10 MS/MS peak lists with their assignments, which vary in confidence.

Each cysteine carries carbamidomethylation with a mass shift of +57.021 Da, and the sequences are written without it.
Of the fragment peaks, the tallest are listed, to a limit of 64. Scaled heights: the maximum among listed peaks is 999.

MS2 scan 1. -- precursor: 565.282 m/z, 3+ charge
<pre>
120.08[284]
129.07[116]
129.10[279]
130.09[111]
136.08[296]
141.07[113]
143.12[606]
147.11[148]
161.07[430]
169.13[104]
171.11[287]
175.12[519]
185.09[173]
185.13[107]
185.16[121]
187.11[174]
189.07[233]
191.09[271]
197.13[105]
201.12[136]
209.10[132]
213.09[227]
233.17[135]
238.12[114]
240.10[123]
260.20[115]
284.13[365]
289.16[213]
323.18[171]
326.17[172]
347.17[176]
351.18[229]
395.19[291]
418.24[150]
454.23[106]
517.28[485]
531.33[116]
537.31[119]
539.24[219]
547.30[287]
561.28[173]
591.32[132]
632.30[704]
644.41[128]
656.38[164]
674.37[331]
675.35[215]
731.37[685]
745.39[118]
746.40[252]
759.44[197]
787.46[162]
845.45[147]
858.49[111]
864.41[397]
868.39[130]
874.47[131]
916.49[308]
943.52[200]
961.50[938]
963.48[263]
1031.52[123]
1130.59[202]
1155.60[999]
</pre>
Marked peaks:
- y_1 +R, 175.12
- y_2 +N, 289.16
- y_4 +VE, 517.28
- y_5 +D, 632.30
- y_6 +V, 731.37
- y_8 +LV, 943.52
- y_10 +PD, 1155.60
- b_2 +GM, 189.07
- b_6, 539.24
- b_9 +PDL, 864.41
- b_10 +V, 963.48
- a_2, 161.07
- int. AAAH, 351.18
Matches:
- GMAAAHPDLVVDVENR, confident
Bond coverage: 9 of 15
Organism: Streptomyces rimosus

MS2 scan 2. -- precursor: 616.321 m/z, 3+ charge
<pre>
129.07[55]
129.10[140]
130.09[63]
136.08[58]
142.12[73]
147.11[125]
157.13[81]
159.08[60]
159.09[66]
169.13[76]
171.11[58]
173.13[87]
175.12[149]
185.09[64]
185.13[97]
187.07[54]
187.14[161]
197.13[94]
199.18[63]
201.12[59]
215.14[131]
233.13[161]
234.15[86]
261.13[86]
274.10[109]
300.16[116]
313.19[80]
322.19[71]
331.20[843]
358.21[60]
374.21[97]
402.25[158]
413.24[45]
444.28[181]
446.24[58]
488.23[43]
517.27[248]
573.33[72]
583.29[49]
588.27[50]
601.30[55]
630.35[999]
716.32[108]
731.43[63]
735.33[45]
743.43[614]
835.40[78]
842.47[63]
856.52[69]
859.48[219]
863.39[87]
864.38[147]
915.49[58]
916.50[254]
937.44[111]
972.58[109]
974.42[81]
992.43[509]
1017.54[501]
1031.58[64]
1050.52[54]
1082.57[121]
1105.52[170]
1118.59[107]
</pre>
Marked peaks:
- y_1 +R, 175.12
- y_4 +ENV, 517.27
- y_6 +AM(+15.99), 735.33
- y_12^2, 630.35
- b_6, 588.27
Matches:
- ARSEGSGLGLAIAM(+15.99)ENVR, possible
- KAPTPTGPSRMLM(+15.99)GATSK, unlikely
Another sequence also explains some of the peaks.

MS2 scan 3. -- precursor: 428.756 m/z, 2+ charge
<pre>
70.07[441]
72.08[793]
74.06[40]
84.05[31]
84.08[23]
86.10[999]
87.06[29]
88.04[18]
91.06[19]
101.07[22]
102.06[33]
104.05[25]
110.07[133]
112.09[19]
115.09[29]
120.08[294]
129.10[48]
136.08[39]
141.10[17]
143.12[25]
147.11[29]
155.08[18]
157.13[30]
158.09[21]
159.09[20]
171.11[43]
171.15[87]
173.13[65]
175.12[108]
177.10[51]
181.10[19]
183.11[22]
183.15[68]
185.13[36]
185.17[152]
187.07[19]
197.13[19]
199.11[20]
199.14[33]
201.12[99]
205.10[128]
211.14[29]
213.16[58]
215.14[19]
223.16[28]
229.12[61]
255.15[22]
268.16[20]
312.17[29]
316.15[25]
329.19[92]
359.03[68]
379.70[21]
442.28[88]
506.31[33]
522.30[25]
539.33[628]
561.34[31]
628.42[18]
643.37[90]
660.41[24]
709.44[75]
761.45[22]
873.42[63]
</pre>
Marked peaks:
- y_1 +R, 175.12
- y_3 +GP, 329.19
- y_4 +L, 442.28
- y_5 +P, 539.33
- y_7 +GL, 709.44
- b_2 +FG, 205.10
- y_1-NH3, 158.09
- y_2-NH3, 255.15
- y_3-NH3, 312.17
- y_5-NH3, 522.30
- a_2, 177.10
- int. GL-CO, 143.12
- int. GP, 155.08
- int. GL, 171.11
- int. LP-CO, 183.15
- int. LP, 211.14
- imm(P), 70.07
- imm(L/I), 86.10
- imm(R-NH3), 112.09
- imm(F), 120.08
Matches:
- FGLPLGPR, confident
Bond coverage: 6 of 7
Organism: Streptomyces rimosus

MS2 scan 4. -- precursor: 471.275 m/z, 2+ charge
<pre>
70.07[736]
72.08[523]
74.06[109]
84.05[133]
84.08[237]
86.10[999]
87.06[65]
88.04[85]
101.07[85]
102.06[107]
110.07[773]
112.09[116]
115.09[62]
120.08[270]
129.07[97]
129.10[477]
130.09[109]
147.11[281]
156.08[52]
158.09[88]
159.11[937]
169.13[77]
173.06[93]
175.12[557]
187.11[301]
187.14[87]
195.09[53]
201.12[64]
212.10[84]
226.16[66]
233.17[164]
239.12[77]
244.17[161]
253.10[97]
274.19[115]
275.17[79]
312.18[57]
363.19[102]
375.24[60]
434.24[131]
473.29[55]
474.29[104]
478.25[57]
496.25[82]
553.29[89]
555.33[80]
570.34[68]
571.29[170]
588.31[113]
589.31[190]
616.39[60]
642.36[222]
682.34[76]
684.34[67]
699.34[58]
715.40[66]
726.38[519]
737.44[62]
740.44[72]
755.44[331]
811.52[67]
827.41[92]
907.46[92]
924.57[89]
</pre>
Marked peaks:
- y_1 +K, 147.11
- y_5, 555.33
- y_6 +S, 642.36
- y_7 +L, 755.44
- b_2 +SV, 187.11
- y_1-H2O, 129.10
- y_1-NH3, 130.09
- y_7-H2O, 737.44
- a_2, 159.11
- int. GH, 195.09
- int. LS, 201.12
- int. HT, 239.12
- imm(V), 72.08
- imm(T), 74.06
- imm(K-NH3), 84.08
- imm(L/I), 86.10
- imm(H), 110.07
Matches:
- SVLSGHTLK, confident
Bond coverage: 4 of 8
Organism: Streptomyces rimosus

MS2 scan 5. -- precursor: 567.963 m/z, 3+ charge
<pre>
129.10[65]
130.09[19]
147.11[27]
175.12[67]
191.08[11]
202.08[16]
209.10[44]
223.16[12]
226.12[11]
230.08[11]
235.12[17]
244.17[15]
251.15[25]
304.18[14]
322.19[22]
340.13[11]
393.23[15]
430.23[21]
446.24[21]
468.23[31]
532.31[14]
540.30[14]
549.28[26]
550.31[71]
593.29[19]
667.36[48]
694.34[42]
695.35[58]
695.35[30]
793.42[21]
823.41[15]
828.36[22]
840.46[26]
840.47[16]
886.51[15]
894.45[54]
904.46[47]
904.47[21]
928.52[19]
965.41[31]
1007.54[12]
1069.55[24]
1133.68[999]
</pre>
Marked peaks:
- y_1 +K, 147.11
- y_6, 593.29
- y_7 +T, 694.34
- y_8 +V, 793.42
- y_9 +T, 894.45
- y_10 +I, 1007.54
- b_6, 695.35
- y_1-H2O, 129.10
- y_1-NH3, 130.09
- b_2-H2O, 226.12
- b_8-H2O^2, 446.24
- a_6, 667.36
Matches:
- KDVQSHITVTSSSGQK, probable
Bond coverage: 6 of 15
Organism: Streptomyces rimosus

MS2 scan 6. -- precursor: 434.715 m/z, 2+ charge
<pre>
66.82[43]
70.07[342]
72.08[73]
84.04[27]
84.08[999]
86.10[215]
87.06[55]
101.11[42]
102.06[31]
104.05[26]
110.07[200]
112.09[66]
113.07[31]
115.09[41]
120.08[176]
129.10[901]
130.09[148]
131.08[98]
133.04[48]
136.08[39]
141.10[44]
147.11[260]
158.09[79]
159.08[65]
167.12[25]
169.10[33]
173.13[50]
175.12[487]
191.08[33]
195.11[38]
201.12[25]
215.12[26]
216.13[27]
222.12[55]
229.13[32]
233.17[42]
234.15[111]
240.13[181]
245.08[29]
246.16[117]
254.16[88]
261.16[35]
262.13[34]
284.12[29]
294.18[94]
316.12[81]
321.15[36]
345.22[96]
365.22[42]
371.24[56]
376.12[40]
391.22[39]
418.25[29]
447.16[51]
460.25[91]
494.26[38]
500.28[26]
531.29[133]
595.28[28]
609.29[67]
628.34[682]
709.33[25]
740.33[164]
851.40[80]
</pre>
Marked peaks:
- y_1 +K, 147.11
- y_2 +F, 294.18
- y_3 +A, 365.22
- y_4 +E, 494.26
- y_5 +D, 609.29
- y_6 +M, 740.33
- y_1-H2O, 129.10
- y_1-NH3, 130.09
- a_1, 101.11
- imm(E-H2O), 84.04
- imm(K-NH3), 84.08
- imm(E), 102.06
- imm(M), 104.05
- imm(F), 120.08
Matches:
- KMDEAFK, probable
Bond coverage: 6 of 6
Organism: Streptomyces rimosus

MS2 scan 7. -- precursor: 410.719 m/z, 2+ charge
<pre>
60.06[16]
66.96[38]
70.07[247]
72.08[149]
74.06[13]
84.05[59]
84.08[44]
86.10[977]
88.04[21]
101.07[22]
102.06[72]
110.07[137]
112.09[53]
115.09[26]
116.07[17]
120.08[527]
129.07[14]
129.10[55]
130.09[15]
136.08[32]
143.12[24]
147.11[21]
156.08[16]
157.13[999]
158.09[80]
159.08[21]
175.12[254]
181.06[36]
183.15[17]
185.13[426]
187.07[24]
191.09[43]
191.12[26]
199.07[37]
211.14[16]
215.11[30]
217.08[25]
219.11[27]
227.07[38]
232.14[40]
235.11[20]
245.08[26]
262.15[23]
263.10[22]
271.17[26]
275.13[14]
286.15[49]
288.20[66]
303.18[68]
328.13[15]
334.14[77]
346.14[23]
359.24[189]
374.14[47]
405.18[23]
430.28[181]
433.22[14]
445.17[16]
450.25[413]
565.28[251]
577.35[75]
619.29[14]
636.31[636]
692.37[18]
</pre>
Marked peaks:
- y_1 +R, 175.12
- y_2 +G, 232.14
- y_3 +A, 303.18
- y_4 +F, 450.25
- y_5 +D, 565.28
- y_6 +A, 636.31
- b_2 +AL, 185.13
- y_1-NH3, 158.09
- y_2-NH3, 215.11
- y_3-NH3, 286.15
- y_4-NH3, 433.22
- y_6-NH3, 619.29
- a_2, 157.13
- int. AG-CO, 101.07
- int. AG, 129.07
- int. AD-CO, 159.08
- int. AD, 187.07
- int. FA-CO, 191.12
- int. FA, 219.11
- int. DF-CO, 235.11
- int. DF, 263.10
- int. ADF, 334.14
- int. ADFA, 405.18
- imm(L/I), 86.10
- imm(D), 88.04
- imm(R-NH3), 112.09
- imm(F), 120.08
Matches:
- ALADFAGR, confident
Bond coverage: 6 of 7
Organism: Streptomyces rimosus

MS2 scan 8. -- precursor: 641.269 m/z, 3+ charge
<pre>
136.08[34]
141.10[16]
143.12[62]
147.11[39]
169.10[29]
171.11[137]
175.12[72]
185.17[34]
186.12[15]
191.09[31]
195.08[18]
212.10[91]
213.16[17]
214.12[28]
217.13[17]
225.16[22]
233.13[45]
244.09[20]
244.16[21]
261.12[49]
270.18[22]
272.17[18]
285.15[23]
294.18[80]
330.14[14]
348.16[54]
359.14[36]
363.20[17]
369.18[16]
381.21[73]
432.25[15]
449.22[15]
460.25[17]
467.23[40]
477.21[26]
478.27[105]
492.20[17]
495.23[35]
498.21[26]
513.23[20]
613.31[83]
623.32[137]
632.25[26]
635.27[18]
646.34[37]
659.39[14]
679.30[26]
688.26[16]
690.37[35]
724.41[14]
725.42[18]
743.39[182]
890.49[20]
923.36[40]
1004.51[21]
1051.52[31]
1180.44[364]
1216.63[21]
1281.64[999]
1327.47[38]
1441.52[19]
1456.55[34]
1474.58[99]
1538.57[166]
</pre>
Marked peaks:
- y_1 +R, 175.12
- y_3 +YC, 498.21
- y_4 +H, 635.27
- y_7 +GAC, 923.36
- y_9 +PC, 1180.44
- y_10 +M(+15.99), 1327.47
- y_11 +N, 1441.52
- y_12 +P, 1538.57
- b_2 +VA, 171.11
- b_3 +V, 270.18
- y_12-CH4SO, 1474.58
- a_2, 143.12
- int. AVN, 285.15
- int. PNM(+15.99), 359.14
- imm(Y), 136.08
Matches:
- VAVNPNM(+15.99)PCGACHYCR, confident
Bond coverage: 10 of 15
Organism: Streptomyces rimosus

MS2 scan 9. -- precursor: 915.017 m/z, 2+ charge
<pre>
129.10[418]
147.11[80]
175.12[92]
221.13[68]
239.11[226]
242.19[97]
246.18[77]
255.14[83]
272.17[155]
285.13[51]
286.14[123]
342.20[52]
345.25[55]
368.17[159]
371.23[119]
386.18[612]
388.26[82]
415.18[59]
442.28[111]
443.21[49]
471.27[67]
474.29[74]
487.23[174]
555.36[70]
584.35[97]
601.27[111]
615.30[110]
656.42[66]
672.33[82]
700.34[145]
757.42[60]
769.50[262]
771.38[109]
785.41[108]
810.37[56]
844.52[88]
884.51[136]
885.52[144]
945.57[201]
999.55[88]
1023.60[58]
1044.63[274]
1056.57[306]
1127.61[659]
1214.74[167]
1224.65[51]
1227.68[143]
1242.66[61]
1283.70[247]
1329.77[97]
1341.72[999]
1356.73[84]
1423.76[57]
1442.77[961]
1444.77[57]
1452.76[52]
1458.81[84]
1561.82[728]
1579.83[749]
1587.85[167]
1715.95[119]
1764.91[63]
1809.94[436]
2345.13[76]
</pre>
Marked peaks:
- y_1 +K, 147.11
- y_2 +V, 246.18
- y_3 +V, 345.25
- y_4 +E, 474.29
- y_8, 844.52
- y_9 +T, 945.57
- y_10 +V, 1044.63
- y_12 +GI, 1214.74
- y_13 +D, 1329.77
- y_14 +E, 1458.81
- y_15 +E, 1587.85
- y_16 +K, 1715.95
- b_2 +IK, 242.19
- b_3 +E, 371.23
- b_5 +ED, 615.30
- b_7 +GI, 785.41
- b_12, 1242.66
- y_1-H2O, 129.10
- b_12-H2O, 1224.65
- int. DGI, 286.14
- int. EDGI, 415.18
Matches:
- IKEEDGIVTGTVIEVVK, confident
Bond coverage: 13 of 16
Organism: Streptomyces rimosus

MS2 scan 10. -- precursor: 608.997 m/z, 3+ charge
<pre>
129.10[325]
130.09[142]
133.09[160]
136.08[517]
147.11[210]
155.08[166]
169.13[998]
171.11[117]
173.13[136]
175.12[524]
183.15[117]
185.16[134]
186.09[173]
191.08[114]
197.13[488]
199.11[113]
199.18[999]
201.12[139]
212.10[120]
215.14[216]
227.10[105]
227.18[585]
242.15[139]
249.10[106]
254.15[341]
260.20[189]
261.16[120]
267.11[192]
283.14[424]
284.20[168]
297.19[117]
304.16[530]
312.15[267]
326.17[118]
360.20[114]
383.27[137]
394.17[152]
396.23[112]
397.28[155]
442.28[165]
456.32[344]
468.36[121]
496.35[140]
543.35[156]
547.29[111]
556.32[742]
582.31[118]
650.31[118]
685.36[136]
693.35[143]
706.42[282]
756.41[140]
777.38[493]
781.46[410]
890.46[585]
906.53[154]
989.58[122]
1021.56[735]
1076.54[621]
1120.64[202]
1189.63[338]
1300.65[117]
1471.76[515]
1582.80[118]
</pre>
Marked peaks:
- y_1 +R, 175.12
- y_3 +NA, 360.20
- y_5 +PV, 556.32
- y_6 +E, 685.36
- y_7 +A, 756.41
- b_3-H2O, 254.15
Matches:
- ASLIQLQVDTAEPVNAR, probable
Bond coverage: 5 of 16
Organism: Streptomyces rimosus

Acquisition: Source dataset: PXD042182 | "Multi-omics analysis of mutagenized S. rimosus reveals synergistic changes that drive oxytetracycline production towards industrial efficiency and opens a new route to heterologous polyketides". The sample analysed here came from Streptomyces rimosus subsp. rimosus. Enzyme: trypsin. The data come from Q Exactive HF. Multiply charged fragments may be listed at their singly charged m/z, since the data were charge-deconvoluted.